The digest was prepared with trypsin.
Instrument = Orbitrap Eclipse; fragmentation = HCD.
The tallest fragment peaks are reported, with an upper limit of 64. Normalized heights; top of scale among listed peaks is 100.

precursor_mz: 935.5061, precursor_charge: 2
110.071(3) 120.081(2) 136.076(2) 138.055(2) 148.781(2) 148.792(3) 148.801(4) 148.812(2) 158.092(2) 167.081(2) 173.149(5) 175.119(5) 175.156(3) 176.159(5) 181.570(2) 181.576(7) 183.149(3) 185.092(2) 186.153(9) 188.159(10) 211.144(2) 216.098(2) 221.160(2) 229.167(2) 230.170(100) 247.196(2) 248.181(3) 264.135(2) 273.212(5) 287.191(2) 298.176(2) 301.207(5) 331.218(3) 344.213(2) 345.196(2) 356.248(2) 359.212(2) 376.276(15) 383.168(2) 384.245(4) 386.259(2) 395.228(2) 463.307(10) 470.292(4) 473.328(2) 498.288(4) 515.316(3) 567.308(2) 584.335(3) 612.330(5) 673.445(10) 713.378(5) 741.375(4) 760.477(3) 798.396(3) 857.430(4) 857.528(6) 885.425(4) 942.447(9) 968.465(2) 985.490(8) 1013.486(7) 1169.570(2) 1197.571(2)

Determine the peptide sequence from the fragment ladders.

The neutral mass calculated from the precursor m/z 935.5061 and charge 2+ is 1868.998 Da.

y ions in order from the C-terminus, measured from water plus a proton (19.018):
y1 376.276: +357.258 = K(+229.16)
y2 463.307: +87.031 = S
y4 673.445: +210.138 = possibly L/I + P
y5 760.477: +87.032 = S
y6 857.528: +97.051 = P
Interval from the last y ion to the full peptide (MH+): 1012.48 = a gap, not read here

The b ladder begins at 1.007 (a proton) and is read from the N-terminus:
b2 384.245: +383.238 = possibly G + P, after taking off the terminal +229.16
b3 498.288: +114.043 = N
b4 612.330: +114.042 = N
b5 741.375: +129.045 = E
b6 798.396: +57.021 = G
b7 885.425: +87.029 = S
b8 942.447: +57.022 = G
b9 1013.486: +71.039 = A
b11 1197.571: +184.085 = possibly P + S

Combined: [383.238 Da]NNEGSGAPS[210.138 Da]SK(tmt). These steps give only the mass of each gap.

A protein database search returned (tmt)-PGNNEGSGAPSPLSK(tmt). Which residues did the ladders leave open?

The gap of 383.238 is (tmt)-PG, calculated 383.237.
The gap of 210.138 is PL, calculated 210.137.
Whole peptide: calculated 1869.000 Da, measured 1868.998.

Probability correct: 99%
Annotated peaks: 216.10 -> internal SGA, 230.17 -> tag ion, 298.18 -> internal SPL, 356.25 -> a2, 376.28 -> y1, 384.25 -> b2, 395.23 -> internal PSPL, 463.31 -> y2, 470.29 -> a3, 498.29 -> b3, 584.34 -> a4, 612.33 -> b4, 673.45 -> y4, 713.38 -> a5, 741.38 -> b5, 760.48 -> y5, 798.40 -> b6, 857.43 -> a7, 857.53 -> y6, 885.43 -> b7, 942.45 -> b8, 985.49 -> a9, 1013.49 -> b9, 1169.57 -> a11, 1197.57 -> b11